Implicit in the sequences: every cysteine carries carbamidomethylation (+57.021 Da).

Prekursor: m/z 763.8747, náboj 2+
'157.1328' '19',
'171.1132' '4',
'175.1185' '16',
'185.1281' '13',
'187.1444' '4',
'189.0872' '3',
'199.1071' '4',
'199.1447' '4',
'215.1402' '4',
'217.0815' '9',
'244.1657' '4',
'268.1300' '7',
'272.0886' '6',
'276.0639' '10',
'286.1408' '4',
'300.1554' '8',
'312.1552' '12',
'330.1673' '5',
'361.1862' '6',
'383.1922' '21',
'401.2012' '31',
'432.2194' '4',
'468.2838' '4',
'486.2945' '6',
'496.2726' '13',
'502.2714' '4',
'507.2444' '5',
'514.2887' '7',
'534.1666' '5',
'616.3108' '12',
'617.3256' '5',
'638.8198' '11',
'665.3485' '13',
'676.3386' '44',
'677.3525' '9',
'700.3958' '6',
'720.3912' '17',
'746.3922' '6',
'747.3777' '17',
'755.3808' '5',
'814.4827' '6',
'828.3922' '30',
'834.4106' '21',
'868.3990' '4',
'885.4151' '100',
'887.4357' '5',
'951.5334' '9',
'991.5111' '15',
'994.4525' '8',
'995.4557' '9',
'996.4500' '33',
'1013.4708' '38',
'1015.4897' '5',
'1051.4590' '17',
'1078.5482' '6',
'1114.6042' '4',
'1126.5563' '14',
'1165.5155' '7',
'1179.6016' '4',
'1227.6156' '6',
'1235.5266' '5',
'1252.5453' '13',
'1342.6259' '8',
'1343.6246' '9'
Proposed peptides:
1. AIDTLQGPDNNNVR	99%
Molecular formula: C62H103N21O24; Calculated mass: 1525.7485 Da; Precursor error: -8.9 ppm; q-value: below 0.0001; Measured neutral mass: 1525.735 Da; Order taken from the database: A1-I2, P8-D9, N11-V13
Fragment ions: 157.1328 a2+; 175.1185 y1+; 185.1281 b2+; 187.1444 int. TL-CO; 189.0872 int. DT-CO; 215.1402 int. TL; 217.0815 int. DT; 300.1554 b3+; 312.1552 int. IDT-H2O; 330.1673 int. IDT; 383.1922 b4-H2O+; 401.2012 b4+; 486.2945 a5+; 496.2726 b5-H2O+; 502.2714 y4+; 507.2444 y9++; 514.2887 b5+; 616.3108 y5+; 828.3922 y7+; 868.3990 y8-NH3+; 885.4151 y8+; 995.4557 y9-H2O+; 996.4500 y9-NH3+; 1013.4708 y9+; 1126.5563 y10+; 1227.6156 y11+; 1342.6259 y12+; 1343.6246 y12+ isotope

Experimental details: Species sampled: Cricetulus griseus. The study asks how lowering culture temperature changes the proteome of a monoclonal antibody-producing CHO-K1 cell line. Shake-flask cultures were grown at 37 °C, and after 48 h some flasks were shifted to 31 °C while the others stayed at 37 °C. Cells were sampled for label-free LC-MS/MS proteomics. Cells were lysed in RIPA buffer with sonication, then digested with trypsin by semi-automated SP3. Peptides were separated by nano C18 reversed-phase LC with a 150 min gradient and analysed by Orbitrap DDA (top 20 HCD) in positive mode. The sample: strain: CHO-K1 (monoclonal antibody producing); material: cells; medium: SFM-II; treatment: temperature shift to 31 °C. Digestion protease: trypsin. Instrument = Orbitrap Eclipse; fragmentation = HCD.